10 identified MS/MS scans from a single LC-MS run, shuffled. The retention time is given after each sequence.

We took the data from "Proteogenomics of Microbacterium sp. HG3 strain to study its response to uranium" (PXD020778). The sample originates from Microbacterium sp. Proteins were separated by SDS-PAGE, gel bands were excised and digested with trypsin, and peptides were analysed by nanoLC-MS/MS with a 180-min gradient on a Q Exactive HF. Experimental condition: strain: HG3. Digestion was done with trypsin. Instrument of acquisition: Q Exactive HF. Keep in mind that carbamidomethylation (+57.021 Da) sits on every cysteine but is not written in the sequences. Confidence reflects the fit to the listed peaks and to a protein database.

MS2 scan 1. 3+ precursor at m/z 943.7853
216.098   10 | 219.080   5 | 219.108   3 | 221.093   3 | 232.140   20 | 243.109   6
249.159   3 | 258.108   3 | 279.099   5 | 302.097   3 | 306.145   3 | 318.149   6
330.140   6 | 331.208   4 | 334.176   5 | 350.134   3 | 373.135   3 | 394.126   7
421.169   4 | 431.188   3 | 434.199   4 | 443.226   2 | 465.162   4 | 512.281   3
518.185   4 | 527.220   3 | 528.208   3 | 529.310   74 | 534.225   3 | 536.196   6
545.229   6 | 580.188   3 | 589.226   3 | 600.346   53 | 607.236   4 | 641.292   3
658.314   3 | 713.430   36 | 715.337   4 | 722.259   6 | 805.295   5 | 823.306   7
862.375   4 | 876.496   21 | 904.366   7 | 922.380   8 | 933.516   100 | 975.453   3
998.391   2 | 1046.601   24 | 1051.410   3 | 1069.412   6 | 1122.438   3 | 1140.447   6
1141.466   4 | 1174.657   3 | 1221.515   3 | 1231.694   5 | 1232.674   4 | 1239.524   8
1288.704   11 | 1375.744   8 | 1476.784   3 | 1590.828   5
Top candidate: AAYDDADTVM[+15.9949]AVNTSGGQIGYLAPTVGR
Match probability: 99%
Fragment annotation: y2 232.140, y3 331.208, y5 529.310, y6 600.346, y7 713.430, y8 876.496, y9 933.516, y10 1046.601, y11 1174.657, y12 1231.694, y13 1288.704, y14 1375.744, y15 1476.784, y16 1590.828, b3 306.145, b4 421.169, b5 536.196, b6 607.236, b7 722.259, b8 823.306, b9 922.380, b10 1069.412, b11 1140.447, b12 1239.524, y5-17 512.281, b5-18 518.185, b6-18 589.226, b8-18 805.295, b9-18 904.366, b10-18 1051.410, b11-18 1122.438, b12-18 1221.515, NT internal 216.098, M[+15.9949]A internal 219.080, GY internal 221.093, GGQ internal 243.109, YD internal 279.099, DDA internal 302.097, VM[+15.9949]A internal 318.149, SGGQ internal 330.140, IGY internal 334.176, AYD internal 350.134, YDD internal 394.126, AYDD internal 465.162
tR = 76.7 min

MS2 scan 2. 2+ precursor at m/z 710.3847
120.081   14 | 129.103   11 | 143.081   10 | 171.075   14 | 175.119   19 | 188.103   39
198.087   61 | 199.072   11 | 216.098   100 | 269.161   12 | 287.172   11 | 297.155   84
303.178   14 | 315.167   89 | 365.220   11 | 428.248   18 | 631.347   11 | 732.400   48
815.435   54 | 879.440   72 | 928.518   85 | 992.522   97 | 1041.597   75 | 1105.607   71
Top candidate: NTVIIM[+15.9949]TTNLGAR
Match probability: 99%
Fragment annotation: y1 175.119, y3 303.178, y6 631.347, y7 732.400, y8 879.440, y9 992.522, y10 1105.607, b2 216.098, b3 315.167, b4 428.248, y8-64 815.435, y9-64 928.518, b2-18 198.087, b2-17 199.072, b3-18 297.155, a2 188.103, a3 287.172
tR = 44.7 min

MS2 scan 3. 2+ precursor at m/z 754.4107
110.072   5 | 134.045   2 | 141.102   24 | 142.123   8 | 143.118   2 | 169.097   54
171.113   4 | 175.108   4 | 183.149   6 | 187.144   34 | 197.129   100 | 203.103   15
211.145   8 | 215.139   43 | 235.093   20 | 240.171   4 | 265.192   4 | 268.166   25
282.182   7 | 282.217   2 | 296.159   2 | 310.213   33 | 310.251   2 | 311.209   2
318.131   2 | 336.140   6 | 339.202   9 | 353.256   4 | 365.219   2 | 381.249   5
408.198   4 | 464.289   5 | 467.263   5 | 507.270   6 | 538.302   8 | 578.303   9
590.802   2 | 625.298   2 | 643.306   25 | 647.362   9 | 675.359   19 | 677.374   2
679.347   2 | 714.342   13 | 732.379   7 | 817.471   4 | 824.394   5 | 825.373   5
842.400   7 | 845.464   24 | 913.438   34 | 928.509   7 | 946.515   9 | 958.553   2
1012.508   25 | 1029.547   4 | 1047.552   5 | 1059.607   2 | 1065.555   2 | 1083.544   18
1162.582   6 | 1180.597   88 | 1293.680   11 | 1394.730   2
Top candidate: ITLPAVAQAHGLTTD
Match probability: 99%
Fragment annotation: y1 134.045, y2 235.093, y3 336.140, y6 643.306, y7 714.342, y8 842.400, y9 913.438, y10 1012.508, y11 1083.544, y12 1180.597, y12^2 590.802, y13 1293.680, y14 1394.730, b2 215.139, y3-18 318.131, y6-18 625.298, y8-18 824.394, y8-17 825.373, y12-18 1162.582, b2-18 197.129, b3-18 310.213, a2 187.144, PA-28 internal 141.102, AV-28 internal 143.118, PA internal 169.097, AV internal 171.113, TT-28 internal 175.108, LP-28 internal 183.149, TT internal 203.103, LP internal 211.145, PAV internal 268.166, LPA internal 282.182, PAVA internal 339.202, LPAV internal 381.249, AQAH internal 408.198, PAVAQ internal 467.263, PAVAQA internal 538.302, imm H 110.072
tR = 67.5 min

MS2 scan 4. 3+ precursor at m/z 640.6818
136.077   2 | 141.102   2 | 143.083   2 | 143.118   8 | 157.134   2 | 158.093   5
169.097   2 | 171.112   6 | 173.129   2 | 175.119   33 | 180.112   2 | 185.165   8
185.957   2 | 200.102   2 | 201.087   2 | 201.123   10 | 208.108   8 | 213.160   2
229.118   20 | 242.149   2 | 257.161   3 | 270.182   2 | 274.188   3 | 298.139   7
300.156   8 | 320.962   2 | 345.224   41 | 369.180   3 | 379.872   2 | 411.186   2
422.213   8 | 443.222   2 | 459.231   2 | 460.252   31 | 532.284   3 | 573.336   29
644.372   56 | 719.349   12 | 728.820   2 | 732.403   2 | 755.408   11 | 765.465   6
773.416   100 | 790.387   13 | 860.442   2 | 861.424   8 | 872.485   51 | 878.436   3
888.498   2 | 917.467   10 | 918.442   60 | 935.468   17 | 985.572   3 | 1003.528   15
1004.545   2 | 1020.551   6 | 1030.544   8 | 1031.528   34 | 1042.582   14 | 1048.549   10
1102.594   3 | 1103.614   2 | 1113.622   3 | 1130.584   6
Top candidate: QPGRPAEAAGLVEALDAVR
Match probability: 99%
Fragment annotation: y1 175.119, y2 274.188, y3 345.224, y4 460.252, y5 573.336, y6 644.372, y7 773.416, y8 872.485, y9 985.572, y10 1042.582, y11 1113.622, b10 935.468, b11 1048.549, y1-17 158.093, y2-17 257.161, y4-17 443.222, y7-18 755.408, y15-18^2 732.403, b2-18 208.108, b4-17 422.213, b7-17 719.349, b8-17 790.387, b9-18 860.442, b9-17 861.424, b10-18 917.467, b10-17 918.442, b10-18^2 459.231, b11-18 1030.544, b11-17 1031.528, b12-17 1130.584, a11 1020.551, PA-28 internal 141.102, AA internal 143.083, GL-28 internal 143.118, PA internal 169.097, GL internal 171.112, LV-28 internal 185.165, AAG internal 200.102, AE internal 201.087, VE-28 internal 201.123, LV internal 213.160, VE internal 229.118, AGL internal 242.149, GLV internal 270.182, PAE internal 298.139, VEA internal 300.156
tR = 71.2 min

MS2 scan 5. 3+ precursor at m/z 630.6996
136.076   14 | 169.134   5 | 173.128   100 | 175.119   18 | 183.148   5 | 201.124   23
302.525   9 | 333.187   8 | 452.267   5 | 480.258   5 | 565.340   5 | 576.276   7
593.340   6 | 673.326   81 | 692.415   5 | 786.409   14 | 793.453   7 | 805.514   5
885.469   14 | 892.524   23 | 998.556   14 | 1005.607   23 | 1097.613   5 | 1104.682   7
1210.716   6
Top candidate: SLGATLHLVIVLPNEGTR
Match probability: 99%
Fragment annotation: y1 175.119, y3 333.187, y5 576.276, y6 673.326, y7 786.409, y8 885.469, y9 998.556, y10 1097.613, y11 1210.716, b2 201.124, b8 793.453, b9 892.524, b10 1005.607, b11 1104.682, a2 173.128
tR = 83.4 min

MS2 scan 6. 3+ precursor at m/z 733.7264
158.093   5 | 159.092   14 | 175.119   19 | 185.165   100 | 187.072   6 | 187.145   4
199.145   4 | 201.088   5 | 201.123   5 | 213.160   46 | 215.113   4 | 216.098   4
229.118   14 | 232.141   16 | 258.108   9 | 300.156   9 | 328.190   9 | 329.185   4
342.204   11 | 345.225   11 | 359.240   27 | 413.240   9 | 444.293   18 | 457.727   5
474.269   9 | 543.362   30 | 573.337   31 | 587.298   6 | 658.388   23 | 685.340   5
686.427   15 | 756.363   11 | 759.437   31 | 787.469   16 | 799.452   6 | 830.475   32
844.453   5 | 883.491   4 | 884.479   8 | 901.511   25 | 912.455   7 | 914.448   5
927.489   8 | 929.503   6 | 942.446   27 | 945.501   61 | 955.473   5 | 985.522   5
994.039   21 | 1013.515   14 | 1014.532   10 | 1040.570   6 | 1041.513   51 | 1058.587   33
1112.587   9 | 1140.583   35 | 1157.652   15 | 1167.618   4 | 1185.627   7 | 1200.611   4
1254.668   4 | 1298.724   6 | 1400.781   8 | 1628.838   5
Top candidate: AGEVQRDWVVIDATDVVLGR via the M+1 peak
Match probability: 90%
Fragment annotation: y1 175.119, y2 232.141, y3 345.225, y4 444.293, y5 543.362, y6 658.388, y7 759.437, y8 830.475, y9 945.501, y10 1058.587, y11 1157.652, b3 258.108, b7 756.363, b8 942.446, b9 1041.513, b10 1140.583, y1-17 158.093, y2-17 215.113, y10-18 1040.570, a8 914.448, a9 1013.515, a10 1112.587, GE internal 187.072, VV internal 199.145, EV-28 internal 201.123, EV internal 229.118, IDA internal 300.156, VID internal 328.190, imm W 159.092
Likely also present: LVEAVMRPSTTLNTIVDALR (3+, m/z 733.75): b2 213.160, b3 342.204, y3 359.240, b4 413.240, y4 474.269, y5 573.337, y7 787.469, b7 799.452, y8 901.511, b11 1185.627, b12 1298.724, y13 1400.781
tR = 95.1 min

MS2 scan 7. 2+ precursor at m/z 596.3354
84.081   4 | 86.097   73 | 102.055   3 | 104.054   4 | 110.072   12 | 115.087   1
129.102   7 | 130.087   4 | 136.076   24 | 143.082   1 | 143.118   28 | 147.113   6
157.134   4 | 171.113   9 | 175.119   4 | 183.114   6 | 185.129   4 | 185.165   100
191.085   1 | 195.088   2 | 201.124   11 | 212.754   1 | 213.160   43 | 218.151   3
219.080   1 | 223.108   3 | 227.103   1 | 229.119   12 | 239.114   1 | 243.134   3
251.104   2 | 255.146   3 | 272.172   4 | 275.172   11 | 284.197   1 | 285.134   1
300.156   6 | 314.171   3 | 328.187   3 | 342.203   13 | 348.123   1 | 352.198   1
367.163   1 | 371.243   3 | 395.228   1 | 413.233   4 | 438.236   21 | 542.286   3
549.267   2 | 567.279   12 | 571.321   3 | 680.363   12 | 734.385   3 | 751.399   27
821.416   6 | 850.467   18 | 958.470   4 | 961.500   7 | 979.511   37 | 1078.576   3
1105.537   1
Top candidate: LVEVALEYGAK
Match probability: 99%
Fragment annotation: y1 147.113, y2 218.151, y3 275.172, y4 438.236, y5 567.279, y6 680.363, y7 751.399, y8 850.467, y9 979.511, y10 1078.576, b2 213.160, b3 342.203, y1-18 129.102, y1-17 130.087, y2-17 201.124, y5-18 549.267, y9-18 961.500, a2 185.165, AL-28 internal 157.134, AL internal 185.129, VE internal 229.119, LE internal 243.134, VAL internal 284.197, EVA internal 300.156, ALE internal 314.171, VEV internal 328.187, imm K-17 84.081, imm L/I 86.097, imm E 102.055, imm Y 136.076
Likely also present: AVYSMEFHSYAEVPR (3+, m/z 595.95): b2 171.113, y1 175.119, y2 272.172, y3 371.243, y5 571.321, y6 734.385, y7 821.416, y8 958.470, y9 1105.537
tR = 55.7 min

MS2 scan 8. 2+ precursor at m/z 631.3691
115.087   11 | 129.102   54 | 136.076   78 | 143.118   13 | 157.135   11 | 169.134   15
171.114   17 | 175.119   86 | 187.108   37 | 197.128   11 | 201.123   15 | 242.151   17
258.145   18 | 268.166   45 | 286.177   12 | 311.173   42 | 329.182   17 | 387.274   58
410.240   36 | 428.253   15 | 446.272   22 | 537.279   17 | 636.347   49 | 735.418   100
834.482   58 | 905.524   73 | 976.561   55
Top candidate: VSVAAVVVTFNR
Match probability: 99%
Fragment annotation: y1 175.119, y4 537.279, y5 636.347, y6 735.418, y7 834.482, y8 905.524, y9 976.561, b2 187.108, b3 286.177, b5 428.253, b3-18 268.166, b5-18 410.240, VA-28 internal 143.118, VA internal 171.114, VT internal 201.123, VAA internal 242.151, SVA internal 258.145, SVAA internal 329.182
tR = 72.2 min

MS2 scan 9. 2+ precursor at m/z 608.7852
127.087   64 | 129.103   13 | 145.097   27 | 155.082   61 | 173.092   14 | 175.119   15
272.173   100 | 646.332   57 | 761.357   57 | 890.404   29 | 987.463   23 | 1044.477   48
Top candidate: ATGPEDCTLPR
Match probability: 99%
Fragment annotation: y1 175.119, y2 272.173, y5 646.332, y6 761.357, y7 890.404, y8 987.463, y9 1044.477, b2 173.092, b2-18 155.082, a2 145.097
tR = 22.4 min

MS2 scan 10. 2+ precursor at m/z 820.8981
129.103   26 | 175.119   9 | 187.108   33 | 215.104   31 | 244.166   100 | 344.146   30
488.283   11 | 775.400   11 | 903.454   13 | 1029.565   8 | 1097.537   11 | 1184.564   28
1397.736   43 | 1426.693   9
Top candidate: DVELSGHQATDEIAR
Match probability: 99%
Fragment annotation: y1 175.119, y4 488.283, y7 775.400, y8 903.454, y10 1097.537, y11 1184.564, y13 1426.693, b2 215.104, b3 344.146, a2 187.108
tR = 31.3 min